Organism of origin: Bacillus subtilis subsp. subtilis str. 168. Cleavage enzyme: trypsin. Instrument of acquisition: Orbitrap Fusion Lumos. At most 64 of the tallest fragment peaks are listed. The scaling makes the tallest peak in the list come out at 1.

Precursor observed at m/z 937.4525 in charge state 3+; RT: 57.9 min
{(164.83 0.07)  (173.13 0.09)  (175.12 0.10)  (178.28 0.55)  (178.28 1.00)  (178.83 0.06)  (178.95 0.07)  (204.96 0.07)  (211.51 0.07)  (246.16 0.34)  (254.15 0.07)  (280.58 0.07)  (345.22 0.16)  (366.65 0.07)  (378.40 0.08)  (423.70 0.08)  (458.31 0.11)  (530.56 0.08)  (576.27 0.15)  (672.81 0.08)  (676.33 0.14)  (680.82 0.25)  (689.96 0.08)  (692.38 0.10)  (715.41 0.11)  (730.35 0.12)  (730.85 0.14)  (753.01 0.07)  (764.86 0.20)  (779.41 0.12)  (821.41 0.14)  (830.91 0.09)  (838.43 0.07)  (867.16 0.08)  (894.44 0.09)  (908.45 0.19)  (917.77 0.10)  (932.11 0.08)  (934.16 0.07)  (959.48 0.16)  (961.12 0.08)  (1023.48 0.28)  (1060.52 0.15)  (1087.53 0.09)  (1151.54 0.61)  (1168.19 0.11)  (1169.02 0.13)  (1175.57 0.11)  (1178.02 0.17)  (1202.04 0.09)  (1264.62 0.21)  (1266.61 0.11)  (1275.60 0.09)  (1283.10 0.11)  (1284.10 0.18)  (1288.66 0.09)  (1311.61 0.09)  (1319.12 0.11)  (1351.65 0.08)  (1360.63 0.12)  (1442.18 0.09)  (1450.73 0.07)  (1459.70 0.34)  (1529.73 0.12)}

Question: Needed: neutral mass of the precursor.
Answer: The calculation (m/z − 1.00728) × 3 returns 2809.336 Da.

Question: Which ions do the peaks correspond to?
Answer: 175.12 is y1, 246.16 is y2, 345.22 is y3, 458.31 is y4, 692.38 is y6, 779.41 is y7, 908.45 is y8, 1023.48 is y9, 1151.54 is y10, 576.27 is y10++, 1264.62 is y11, 1351.65 is y12, 676.33 is y12++, 1450.73 is y13, 1060.52 is b10, 1360.63 is b13, 680.82 is b13++, 1459.70 is b14, 730.35 is b14++, 894.44 is b17++, 1283.10 is b24++, 715.41 is y7-CH4SO, 959.48 is y9-CH4SO, 1087.53 is y10-CH4SO, 254.15 is b3-H2O, 764.86 is b15-H2O++, 821.41 is b16-H2O++, 730.85 is b14++ M+1

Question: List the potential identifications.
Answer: GTIAGTHFFQNGEVSIQDESSM[Oxidation]LVAR (prob. 0.99)

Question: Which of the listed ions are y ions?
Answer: y1, y2, y3, y4, y6, y7, y8, y9, y10, y11, y12 and y13.

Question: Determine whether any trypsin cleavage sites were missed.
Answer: No.

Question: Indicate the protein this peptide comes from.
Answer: Probable ribosomal RNA small subunit methyltransferase B (rsmB, P94464), residues 220 to 245.

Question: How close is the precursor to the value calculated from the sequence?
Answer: Theoretical m/z 937.4520; mass error +0.6 ppm.